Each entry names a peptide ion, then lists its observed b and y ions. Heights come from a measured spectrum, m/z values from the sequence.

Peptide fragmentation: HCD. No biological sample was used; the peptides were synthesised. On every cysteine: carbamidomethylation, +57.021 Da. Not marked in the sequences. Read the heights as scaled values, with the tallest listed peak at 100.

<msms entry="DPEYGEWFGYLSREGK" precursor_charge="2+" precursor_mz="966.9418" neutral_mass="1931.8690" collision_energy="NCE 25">
<mz>204.134 342.130 505.193 562.214 576.310 689.394 691.257 714.849 796.381 852.457 860.902 877.336 909.428 1024.405 1056.547 1242.627 1428.691</mz>
<ab>2.0 4.0 2.0 1.0 3.0 3.0 5.0 2.0 7.0 2.0 6.0 4.0 100.0 3.0 4.0 4.0 3.0</ab>
<ann>"y2" "b3" "b4" "b5" "y5" "y6" "b6" "y12++" "y13++" "y7" "y14++" "b7" "y15++" "b8" "y9" "y10" "y12"</ann>
</msms>

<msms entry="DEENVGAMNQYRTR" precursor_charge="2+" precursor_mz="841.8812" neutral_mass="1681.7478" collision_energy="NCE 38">
<mz>175.119 245.077 374.119 484.740 488.162 548.769 587.231 595.331 598.304 655.325 719.846 784.368 837.433 1096.532</mz>
<ab>43.0 100.0 43.0 6.0 28.0 20.0 6.0 4.0 12.0 39.0 24.0 79.0 5.0 19.0</ab>
<ann>"y1" "b2" "b3" "y7++" "b4" "y9++" "b5" "y4" "y10++" "y11++" "y12++" "y13++" "y6" "y9"</ann>
</msms>

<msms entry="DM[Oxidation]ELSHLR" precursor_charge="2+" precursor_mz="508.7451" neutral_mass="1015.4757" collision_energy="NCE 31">
<mz>175.119 256.651 263.070 288.203 313.193 377.714 392.112 425.262 451.232 505.196 512.294 592.228 625.378 729.287 754.421 842.371</mz>
<ab>20.0 1.0 42.0 17.0 4.0 7.0 35.0 25.0 14.0 4.0 100.0 1.0 67.0 2.0 89.0 1.0</ab>
<ann>"y1" "y4++" "b2" "y2" "y5++" "y6++" "b3" "y3" "y7++" "b4" "y4" "b5" "y5" "b6" "y6" "b7"</ann>
</msms>

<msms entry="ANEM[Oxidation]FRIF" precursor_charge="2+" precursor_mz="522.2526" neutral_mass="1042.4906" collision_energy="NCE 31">
<mz>166.086 186.087 279.170 315.130 435.271 582.340 729.375 765.335 858.418</mz>
<ab>48.0 56.0 11.0 20.0 50.0 100.0 74.0 25.0 79.0</ab>
<ann>"y1" "b2" "y2" "b3" "y3" "y4" "y5" "b6" "y6"</ann>
</msms>

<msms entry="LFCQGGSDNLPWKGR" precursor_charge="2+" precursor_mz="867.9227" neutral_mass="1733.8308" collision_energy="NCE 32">
<mz>175.119 232.140 261.160 360.235 421.190 546.315 549.249 593.802 606.270 643.367 657.831 737.846 756.452 780.867 811.381 865.351 870.494 979.394 985.521 1072.553 1092.478 1129.575 1186.596 1314.655 1474.686</mz>
<ab>6.0 34.0 17.0 13.0 19.0 8.0 1.0 4.0 3.0 100.0 4.0 39.0 12.0 1.0 15.0 3.0 29.0 4.0 11.0 14.0 9.0 20.0 59.0 17.0 10.0</ab>
<ann>"y1" "y2" "b2" "y3" "b3" "y4" "b4" "y11++" "b5" "y5" "y12++" "y13++" "y6" "b14++" "y14++" "b8" "y7" "b9" "y8" "y9" "b10" "y10" "y11" "y12" "y13"</ann>
</msms>

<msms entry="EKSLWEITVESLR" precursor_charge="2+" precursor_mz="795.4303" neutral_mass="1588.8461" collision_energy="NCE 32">
<mz>175.119 258.145 288.203 345.177 375.235 387.195 458.261 504.278 603.346 608.316 644.340 704.394 730.909 817.478 886.467 946.520 1132.600 1245.684 1332.716 1415.742</mz>
<ab>23.0 21.0 2.0 25.0 15.0 6.0 13.0 13.0 12.0 2.0 9.0 57.0 13.0 61.0 5.0 93.0 100.0 28.0 65.0 3.0</ab>
<ann>"y1" "b2" "y2" "b3" "y3" "b6++" "b4" "y4" "y5" "b10++" "b5" "y6" "y12++" "y7" "b7" "y8" "y9" "y10" "y11" "b12"</ann>
</msms>

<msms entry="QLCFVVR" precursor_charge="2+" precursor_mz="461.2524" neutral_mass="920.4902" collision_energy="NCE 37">
<mz>175.119 242.150 274.187 373.256 402.181 520.324 680.355 793.439</mz>
<ab>68.0 7.0 34.0 49.0 2.0 69.0 100.0 12.0</ab>
<ann>"y1" "b2" "y2" "y3" "b3" "y4" "y5" "y6"</ann>
</msms>

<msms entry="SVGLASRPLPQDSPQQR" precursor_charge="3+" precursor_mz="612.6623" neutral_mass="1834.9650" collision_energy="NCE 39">
<mz>175.119 187.108 244.129 264.648 303.178 431.236 478.233 528.289 534.775 583.302 615.321 661.352 671.383 704.868 730.348 740.387 768.436 796.929 825.440 831.434 858.406 881.520 955.459 1068.543 1165.596</mz>
<ab>38.0 41.0 32.0 3.0 4.0 3.0 14.0 18.0 2.0 2.0 98.0 4.0 2.0 17.0 14.0 41.0 2.0 10.0 100.0 2.0 6.0 2.0 28.0 2.0 30.0</ab>
<ann>"y1" "b2" "b3" "y4++" "y2" "y3" "y8++" "y4" "y9++" "y10++" "y5" "y11++" "b7" "y12++" "y6" "y13++" "b8" "y14++" "y15++" "b16++" "y7" "b9" "y8" "y9" "y10"</ann>
</msms>

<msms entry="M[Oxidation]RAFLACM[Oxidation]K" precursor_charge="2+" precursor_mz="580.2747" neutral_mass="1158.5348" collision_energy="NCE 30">
<mz>147.113 294.148 454.179 522.249 525.216 635.333 706.370 866.401 1013.437</mz>
<ab>57.1 57.1 28.6 14.3 28.6 42.8 100.0 71.4 14.3</ab>
<ann>"y1" "y2" "y3" "b4" "y4" "b5" "b6" "b7" "b8"</ann>
</msms>

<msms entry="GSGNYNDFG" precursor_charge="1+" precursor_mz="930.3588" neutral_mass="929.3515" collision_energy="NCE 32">
<mz>145.061 223.108 316.125 479.188 593.231 708.258</mz>
<ab>30.9 45.6 69.1 100.0 29.4 39.7</ab>
<ann>"b2" "y2" "b4" "b5" "b6" "b7"</ann>
</msms>